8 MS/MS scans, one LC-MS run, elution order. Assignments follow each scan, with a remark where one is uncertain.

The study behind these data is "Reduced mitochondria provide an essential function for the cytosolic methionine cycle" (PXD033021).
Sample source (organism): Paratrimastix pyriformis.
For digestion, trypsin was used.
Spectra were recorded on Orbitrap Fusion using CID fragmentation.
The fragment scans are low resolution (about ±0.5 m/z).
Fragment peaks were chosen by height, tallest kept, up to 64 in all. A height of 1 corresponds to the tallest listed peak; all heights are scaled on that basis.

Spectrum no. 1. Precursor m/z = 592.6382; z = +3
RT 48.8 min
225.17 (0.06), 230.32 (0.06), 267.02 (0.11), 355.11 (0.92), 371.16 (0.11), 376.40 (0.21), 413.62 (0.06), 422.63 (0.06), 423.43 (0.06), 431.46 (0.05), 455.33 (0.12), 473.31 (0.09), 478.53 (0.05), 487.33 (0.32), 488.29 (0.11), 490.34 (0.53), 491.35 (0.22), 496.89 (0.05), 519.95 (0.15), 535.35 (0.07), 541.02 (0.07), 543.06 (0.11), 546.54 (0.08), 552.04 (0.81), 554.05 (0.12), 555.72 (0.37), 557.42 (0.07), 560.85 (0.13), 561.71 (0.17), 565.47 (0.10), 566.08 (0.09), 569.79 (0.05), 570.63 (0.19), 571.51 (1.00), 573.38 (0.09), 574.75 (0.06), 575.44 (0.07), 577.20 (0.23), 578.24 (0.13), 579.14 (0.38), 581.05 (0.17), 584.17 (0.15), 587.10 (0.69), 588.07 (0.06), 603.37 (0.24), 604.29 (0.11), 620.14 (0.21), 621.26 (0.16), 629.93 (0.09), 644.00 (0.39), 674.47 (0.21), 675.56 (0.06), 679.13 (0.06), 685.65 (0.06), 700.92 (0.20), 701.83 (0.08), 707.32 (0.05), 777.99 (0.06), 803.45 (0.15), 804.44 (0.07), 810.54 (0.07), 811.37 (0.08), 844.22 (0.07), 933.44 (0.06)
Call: (+229.16)-QM(+15.99)N(+0.98)SHEEALNK(+229.16) - 0.70; else (+229.16)-Q(+0.98)M(+15.99)NSHEEALNK(+229.16) - 0.30
Neutral mass: 1774.893 Da
Annotation (first sequence):
y1+: 376.40
b5++: 422.63
y2-NH3+: 473.31
b6++: 487.33
y2+: 490.34
y2+ iso1: 491.35
y7++: 535.35
b7++: 552.04
y8-H2O++: 569.79
y8++: 579.14
y3+: 603.37
y3+ iso1: 604.29
b9++: 644.00
y4+: 674.47
y4+ iso1: 675.56
b10++ or y10-H2O++: 700.92
b4+: 707.32
y5+: 803.45
y5+ iso1: 804.44

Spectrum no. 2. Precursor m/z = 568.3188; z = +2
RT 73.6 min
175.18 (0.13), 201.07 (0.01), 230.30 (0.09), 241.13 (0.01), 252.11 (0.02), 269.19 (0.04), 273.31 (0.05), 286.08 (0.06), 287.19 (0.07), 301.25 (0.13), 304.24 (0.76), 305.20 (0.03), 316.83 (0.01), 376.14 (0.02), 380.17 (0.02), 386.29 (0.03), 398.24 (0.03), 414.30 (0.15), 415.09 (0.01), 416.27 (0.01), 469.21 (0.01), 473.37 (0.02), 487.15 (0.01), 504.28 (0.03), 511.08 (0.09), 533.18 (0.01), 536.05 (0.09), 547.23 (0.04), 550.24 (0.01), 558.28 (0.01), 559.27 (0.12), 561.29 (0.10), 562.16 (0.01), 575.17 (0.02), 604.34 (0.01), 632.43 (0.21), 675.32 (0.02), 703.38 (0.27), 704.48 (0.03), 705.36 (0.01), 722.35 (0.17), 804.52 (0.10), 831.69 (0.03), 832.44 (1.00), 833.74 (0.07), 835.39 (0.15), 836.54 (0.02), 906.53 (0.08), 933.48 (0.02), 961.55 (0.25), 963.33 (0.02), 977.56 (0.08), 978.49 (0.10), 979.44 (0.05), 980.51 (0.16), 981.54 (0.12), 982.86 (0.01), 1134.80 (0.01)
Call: (+229.16)-AIFAAEER - 0.99
Elemental formula: C48[13C]4H83N12[15N]O15; Calculated mass: 1134.6236 Da; Mass error: -0.5 ppm; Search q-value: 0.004; Neutral mass: 1134.623 Da; Stretches of unproven order: none
Annotation:
y1+: 175.18
a1+: 273.31
y2-H2O+: 286.08
y2-NH3+: 287.19
b1+: 301.25
y2+: 304.24
a2+: 386.29
b2+: 414.30
y4+: 504.28
p-H2O++: 559.27
b3+: 561.29
b3+ iso1: 562.16
y5+: 575.17
b4+: 632.43
b5+: 703.38
y6+: 722.35
a6+: 804.52
b6+: 832.44
y7+: 835.39
y7+ iso1: 836.54
a7+: 933.48
b7+: 961.55

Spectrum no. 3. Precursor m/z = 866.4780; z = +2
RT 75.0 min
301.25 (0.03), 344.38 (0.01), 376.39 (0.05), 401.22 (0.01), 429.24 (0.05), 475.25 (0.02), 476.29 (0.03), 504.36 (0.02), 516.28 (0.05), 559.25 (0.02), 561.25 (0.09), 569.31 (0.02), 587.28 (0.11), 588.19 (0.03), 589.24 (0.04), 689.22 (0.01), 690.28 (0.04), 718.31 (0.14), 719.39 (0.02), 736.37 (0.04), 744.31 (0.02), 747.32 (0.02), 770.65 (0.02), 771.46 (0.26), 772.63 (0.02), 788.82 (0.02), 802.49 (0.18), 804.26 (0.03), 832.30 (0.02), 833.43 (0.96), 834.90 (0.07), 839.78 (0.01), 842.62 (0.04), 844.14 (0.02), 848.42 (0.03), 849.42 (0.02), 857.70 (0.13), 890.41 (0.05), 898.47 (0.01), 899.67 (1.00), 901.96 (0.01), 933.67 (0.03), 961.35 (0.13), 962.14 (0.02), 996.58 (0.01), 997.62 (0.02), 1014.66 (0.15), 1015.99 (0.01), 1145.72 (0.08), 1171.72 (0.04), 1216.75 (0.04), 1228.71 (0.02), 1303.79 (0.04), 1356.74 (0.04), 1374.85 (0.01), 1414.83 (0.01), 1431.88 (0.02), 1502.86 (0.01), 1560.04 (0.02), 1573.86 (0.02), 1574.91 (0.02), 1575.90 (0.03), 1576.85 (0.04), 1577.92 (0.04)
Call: (+229.16)-AQSAMN(+0.98)GAPLGQK(+229.16) - 0.99
Elemental formula: C68[13C]8H128N18[15N]2O23S; Calculated mass: 1730.9391 Da; Mass error: +1.4 ppm; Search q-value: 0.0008; Neutral mass: 1730.941 Da; Stretches of unproven order: P9-L10, G11-Q12
Annotation:
b1+: 301.25
y1+: 376.39
b2+: 429.24
b3+: 516.28
a4+: 559.25
y3+: 561.25
b4+: 587.28
b4+ iso1: 588.19
a5+: 690.28
b5+: 718.31
b5+ iso1: 719.39
y5+: 771.46
y5+ iso1: 772.63
b6+: 833.43
y6+: 842.62
p-H2O++: 857.70
b7+: 890.41
y7+: 899.67
b8+: 961.35
y8+: 1014.66
y9+: 1145.72
b10+: 1171.72
y10+: 1216.75
y11+: 1303.79
b12+: 1356.74

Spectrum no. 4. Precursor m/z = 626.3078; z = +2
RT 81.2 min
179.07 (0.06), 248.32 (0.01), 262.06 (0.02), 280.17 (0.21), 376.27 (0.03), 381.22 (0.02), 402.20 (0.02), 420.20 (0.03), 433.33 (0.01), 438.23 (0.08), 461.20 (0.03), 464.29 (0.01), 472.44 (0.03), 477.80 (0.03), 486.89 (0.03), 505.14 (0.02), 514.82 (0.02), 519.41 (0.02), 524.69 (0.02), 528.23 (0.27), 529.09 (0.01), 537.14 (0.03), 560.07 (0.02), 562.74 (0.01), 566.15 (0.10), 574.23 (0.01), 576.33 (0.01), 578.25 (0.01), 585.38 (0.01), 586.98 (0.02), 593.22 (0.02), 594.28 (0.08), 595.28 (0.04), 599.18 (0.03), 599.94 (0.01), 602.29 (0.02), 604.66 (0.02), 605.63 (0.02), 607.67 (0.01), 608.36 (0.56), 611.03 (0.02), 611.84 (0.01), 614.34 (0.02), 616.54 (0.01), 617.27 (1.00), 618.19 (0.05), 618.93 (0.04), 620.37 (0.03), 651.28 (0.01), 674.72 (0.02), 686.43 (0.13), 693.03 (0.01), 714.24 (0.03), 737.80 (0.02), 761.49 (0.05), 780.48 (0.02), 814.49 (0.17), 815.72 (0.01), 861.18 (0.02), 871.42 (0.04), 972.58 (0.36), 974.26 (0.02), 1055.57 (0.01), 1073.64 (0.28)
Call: (+229.16)-IEDVQGTTC(+57.02) - 0.99
Elemental formula: C48[13C]4H87N12[15N]O20S; Calculated mass: 1250.6016 Da; Mass error: -0.4 ppm; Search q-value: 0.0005; Neutral mass: 1250.601 Da; Stretches of unproven order: I1-E2, D3-V4
Annotation:
y1+: 179.07
y2-H2O+: 262.06
y2+: 280.17
y4-H2O+: 420.20
y4+: 438.23
b2+: 472.44
y5+: 566.15
p-H2O++: 617.27
b4+: 686.43
b5+: 814.49
b6+: 871.42
b7+: 972.58
b8+: 1073.64

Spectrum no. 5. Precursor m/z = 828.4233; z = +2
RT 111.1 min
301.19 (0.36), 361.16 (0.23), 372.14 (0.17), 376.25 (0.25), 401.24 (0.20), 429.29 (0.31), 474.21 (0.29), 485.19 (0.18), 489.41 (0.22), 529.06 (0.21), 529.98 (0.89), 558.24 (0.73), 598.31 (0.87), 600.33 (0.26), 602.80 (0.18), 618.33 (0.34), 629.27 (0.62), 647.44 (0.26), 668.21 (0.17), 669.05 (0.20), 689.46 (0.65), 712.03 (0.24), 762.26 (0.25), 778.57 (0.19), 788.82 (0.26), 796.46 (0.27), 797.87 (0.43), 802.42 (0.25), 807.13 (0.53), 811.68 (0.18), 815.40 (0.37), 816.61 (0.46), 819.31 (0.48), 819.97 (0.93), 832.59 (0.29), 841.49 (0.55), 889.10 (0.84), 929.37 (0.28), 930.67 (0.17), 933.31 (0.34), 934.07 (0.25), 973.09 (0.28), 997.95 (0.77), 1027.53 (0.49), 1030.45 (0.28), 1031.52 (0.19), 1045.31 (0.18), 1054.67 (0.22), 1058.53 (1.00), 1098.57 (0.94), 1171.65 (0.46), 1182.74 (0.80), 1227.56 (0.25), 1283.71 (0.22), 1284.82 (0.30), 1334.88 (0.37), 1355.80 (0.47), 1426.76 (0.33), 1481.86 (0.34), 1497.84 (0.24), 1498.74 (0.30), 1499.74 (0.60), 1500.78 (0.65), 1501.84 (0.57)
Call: (+229.16)-AQEAWNQ(+0.98)LYFR - 0.95
Elemental formula: C74[13C]4H111N18[15N]O21; Calculated mass: 1654.8306 Da; Mass error: +0.8 ppm; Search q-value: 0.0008; Neutral mass: 1654.832 Da; Stretches of unproven order: Y9-F10
Annotation:
b1+: 301.19
a2+: 401.24
b2+: 429.29
y3+: 485.19
b3+: 558.24
y4+: 598.31
b4+: 629.27
b5+: 815.40
p-H2O++: 819.31
y6+: 841.49
b6+: 929.37
y7+: 1027.53
b7+: 1058.53
y8+: 1098.57
b8+: 1171.65
y9+: 1227.56
y10+: 1355.80
b10+: 1481.86

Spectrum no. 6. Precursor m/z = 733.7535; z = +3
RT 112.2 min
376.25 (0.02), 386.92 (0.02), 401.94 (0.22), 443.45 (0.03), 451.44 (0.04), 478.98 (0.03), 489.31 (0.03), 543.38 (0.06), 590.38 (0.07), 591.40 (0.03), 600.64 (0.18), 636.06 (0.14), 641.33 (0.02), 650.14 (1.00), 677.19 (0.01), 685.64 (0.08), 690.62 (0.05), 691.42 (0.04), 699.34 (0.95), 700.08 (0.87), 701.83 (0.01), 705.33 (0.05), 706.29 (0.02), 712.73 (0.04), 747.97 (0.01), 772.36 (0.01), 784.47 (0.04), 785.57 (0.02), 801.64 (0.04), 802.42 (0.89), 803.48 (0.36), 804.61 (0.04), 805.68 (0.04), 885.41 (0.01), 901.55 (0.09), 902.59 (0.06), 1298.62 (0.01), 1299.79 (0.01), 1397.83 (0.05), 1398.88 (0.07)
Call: (+229.16)-EYLHLAENVVPN(+0.98)TLK(+229.16) - 0.98
Elemental formula: C95[13C]8H165N21[15N]2O29; Calculated mass: 2198.2353 Da; Mass error: +1.5 ppm; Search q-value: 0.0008; Neutral mass: 2198.239 Da; Stretches of unproven order: E1-H4
Annotation:
y1+: 376.25
b4++: 386.92
y5++: 401.94
b5++: 443.45
y6++: 451.44
b6++: 478.98
y2+: 489.31
b7++: 543.38
y3+: 590.38
b8++: 600.64
b9++: 650.14
b10++: 699.34
y4+: 705.33
y4+ iso1: 706.29
b4+: 772.36
y5-H2O+: 784.47
y5-H2O+ iso1: 785.57
y5+: 802.42
y5+ iso1: 803.48
b12++: 805.68
b5+: 885.41
y6+: 901.55
y6+ iso1: 902.59
b9+: 1298.62
b9+ iso1: 1299.79
b10+: 1397.83

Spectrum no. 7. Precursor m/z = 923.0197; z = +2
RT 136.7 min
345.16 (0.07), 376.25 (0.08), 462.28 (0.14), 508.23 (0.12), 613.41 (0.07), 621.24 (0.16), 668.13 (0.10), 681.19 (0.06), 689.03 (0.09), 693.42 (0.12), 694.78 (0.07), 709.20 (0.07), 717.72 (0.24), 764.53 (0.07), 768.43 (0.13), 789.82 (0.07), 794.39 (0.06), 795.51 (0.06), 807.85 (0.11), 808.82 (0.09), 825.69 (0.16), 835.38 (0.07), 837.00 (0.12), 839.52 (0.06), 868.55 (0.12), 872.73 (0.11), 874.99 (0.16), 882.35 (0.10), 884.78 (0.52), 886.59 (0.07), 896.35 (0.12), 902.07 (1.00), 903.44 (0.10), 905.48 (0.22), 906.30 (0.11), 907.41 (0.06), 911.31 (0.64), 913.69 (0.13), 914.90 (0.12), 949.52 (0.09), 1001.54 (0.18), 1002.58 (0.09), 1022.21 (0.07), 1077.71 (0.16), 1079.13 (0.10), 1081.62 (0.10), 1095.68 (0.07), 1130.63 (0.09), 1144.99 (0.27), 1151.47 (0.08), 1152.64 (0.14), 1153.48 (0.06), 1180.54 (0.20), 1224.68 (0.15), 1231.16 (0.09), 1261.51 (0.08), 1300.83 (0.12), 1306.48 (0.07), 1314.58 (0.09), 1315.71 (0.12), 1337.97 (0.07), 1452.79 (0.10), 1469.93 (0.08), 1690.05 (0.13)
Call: (+229.16)-DYLFGANAAGFLK(+229.16) - 0.99
Elemental formula: C82[13C]8H135N17[15N]2O22; Calculated mass: 1844.0238 Da; Mass error: +0.6 ppm; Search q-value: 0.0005; Neutral mass: 1844.025 Da; Stretches of unproven order: G5-A6, G10-L12
Annotation:
b1+: 345.16
y1+: 376.25
b2+: 508.23
b3+: 621.24
y4+: 693.42
y5+: 764.53
b4+: 768.43
y6+: 835.38
b6+: 896.35
y7+: 949.52
y9+: 1077.71
b8+: 1081.62
b9+: 1152.64
b9+ iso1: 1153.48
y10+: 1224.68
y11+: 1337.97
b12-NH3+: 1452.79
b12+: 1469.93

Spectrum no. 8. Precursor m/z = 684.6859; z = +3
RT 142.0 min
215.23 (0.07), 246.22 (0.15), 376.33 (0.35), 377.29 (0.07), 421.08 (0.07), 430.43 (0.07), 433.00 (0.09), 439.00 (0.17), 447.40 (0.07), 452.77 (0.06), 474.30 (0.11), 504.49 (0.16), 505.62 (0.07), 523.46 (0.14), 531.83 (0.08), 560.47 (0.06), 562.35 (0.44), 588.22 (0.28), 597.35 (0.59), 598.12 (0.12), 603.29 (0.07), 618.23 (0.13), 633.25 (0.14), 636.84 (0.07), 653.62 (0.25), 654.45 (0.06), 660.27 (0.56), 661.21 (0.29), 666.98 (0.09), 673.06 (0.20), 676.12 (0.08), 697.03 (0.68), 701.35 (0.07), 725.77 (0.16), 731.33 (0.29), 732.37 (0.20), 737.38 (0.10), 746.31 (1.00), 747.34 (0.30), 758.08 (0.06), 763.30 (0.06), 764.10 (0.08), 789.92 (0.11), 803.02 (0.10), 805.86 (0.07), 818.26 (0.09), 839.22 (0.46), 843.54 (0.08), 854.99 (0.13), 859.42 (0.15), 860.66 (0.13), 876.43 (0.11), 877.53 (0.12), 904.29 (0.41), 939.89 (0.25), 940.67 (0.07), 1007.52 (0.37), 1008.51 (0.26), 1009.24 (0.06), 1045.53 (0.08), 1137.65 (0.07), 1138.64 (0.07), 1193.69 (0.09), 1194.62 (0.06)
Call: (+229.16)-YIQELMWQAGQ(+0.98)EVAR - 0.98
Elemental formula: C89[13C]4H143N22[15N]O27S; Calculated mass: 2051.0349 Da; Mass error: +0.5 ppm; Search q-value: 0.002; Neutral mass: 2051.036 Da; Stretches of unproven order: Y1-E4, E12-V13
Annotation:
y2+: 246.22
y8++: 430.43
y4+: 474.30
b6++: 504.49
y9++: 523.46
b7++: 597.35
y5+: 603.29
y6+: 660.27
y6+ iso1: 661.21
b9++: 697.03
b10++: 725.77
y7+: 731.33
b4-NH3+: 746.31
b4-NH3+ iso1: 747.34
b4+: 763.30
b11++: 789.92
y8+: 859.42
b5+: 876.43
b13++: 904.29
b14++: 939.89
b6+: 1007.52
b6+ iso1: 1008.51
y9+: 1045.53
b7+: 1193.69
b7+ iso1: 1194.62